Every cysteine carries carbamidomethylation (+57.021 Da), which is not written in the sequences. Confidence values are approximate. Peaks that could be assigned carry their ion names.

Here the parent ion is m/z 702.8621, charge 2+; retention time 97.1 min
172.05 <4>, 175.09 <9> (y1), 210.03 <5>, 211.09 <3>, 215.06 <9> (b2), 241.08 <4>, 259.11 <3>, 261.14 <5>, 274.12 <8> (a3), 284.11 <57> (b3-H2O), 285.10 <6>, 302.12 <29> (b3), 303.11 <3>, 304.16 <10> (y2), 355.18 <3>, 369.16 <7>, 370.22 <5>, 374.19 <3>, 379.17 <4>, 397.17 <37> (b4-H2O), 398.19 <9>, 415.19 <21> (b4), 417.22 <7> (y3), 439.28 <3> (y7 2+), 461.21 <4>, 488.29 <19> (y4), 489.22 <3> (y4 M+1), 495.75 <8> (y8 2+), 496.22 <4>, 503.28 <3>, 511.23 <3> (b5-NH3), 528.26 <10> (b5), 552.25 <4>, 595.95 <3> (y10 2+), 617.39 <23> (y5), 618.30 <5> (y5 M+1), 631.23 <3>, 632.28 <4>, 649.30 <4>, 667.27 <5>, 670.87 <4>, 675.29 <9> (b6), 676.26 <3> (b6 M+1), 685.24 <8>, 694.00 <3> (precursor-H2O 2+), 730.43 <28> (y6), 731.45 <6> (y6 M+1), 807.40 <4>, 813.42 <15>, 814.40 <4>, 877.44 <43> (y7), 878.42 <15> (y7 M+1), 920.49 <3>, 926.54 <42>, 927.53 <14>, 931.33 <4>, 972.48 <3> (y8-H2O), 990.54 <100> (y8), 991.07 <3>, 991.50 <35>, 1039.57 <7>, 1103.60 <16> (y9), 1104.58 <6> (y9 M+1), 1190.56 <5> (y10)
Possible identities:
1) (+43.01)-GNSIIM(+15.99)LEALER, probability 75%
Observed mass: 1403.710 Da

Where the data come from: Organism: Homo sapiens. The digestion used trypsin. MS2 spectra: HCD, acquired on Orbitrap Fusion Lumos. Fragments were measured at unit resolution, so match them within 0.5 m/z.